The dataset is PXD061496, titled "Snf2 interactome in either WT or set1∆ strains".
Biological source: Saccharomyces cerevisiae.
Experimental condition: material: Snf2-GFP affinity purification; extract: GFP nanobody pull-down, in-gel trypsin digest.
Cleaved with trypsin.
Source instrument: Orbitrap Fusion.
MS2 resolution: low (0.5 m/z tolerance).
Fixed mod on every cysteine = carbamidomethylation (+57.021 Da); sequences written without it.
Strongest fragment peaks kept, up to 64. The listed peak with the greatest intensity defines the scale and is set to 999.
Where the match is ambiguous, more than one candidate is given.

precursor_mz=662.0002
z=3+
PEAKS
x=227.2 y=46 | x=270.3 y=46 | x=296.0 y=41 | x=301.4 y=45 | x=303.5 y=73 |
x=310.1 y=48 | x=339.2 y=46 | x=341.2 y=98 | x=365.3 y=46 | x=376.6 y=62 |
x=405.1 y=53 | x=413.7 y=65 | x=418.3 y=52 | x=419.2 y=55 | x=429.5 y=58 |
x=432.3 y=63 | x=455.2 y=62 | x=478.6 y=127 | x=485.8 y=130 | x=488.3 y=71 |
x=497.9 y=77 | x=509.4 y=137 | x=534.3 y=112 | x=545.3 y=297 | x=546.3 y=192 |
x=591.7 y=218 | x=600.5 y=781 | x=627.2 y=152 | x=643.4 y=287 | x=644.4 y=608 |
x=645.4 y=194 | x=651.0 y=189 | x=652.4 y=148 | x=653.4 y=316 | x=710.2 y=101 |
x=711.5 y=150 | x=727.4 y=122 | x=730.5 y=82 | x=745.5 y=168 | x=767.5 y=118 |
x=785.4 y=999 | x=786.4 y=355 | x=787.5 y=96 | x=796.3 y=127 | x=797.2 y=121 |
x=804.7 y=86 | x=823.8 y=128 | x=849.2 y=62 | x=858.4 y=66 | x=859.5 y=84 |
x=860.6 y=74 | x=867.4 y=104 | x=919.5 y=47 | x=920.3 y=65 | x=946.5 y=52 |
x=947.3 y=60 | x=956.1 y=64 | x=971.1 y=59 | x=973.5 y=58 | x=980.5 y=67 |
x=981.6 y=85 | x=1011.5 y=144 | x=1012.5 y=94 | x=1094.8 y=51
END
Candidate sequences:
* (fo)-IQKEEEPENNTVIEGVK - favoured, 80%
Precursor neutral mass: 1982.979 Da
Fragment matches:
- 432.3: y4
- 545.3: y5 +I
- 644.4: y6 +V
- 745.5: y7 +T
- 859.5: y8 +N
- 973.5: y9 +N
- 600.5: y11++ +PE
- 270.3: b2 +(fo)-IQ
- 785.4: b6
- 1011.5: b8 +PE
- 919.5: b16++
- 727.4: y7-H2O
- 509.4: b4-H2O
- 711.5: b12-H2O++
- 645.4: y6 isotope
- 786.4: b6 isotope
- 1012.5: b8 isotope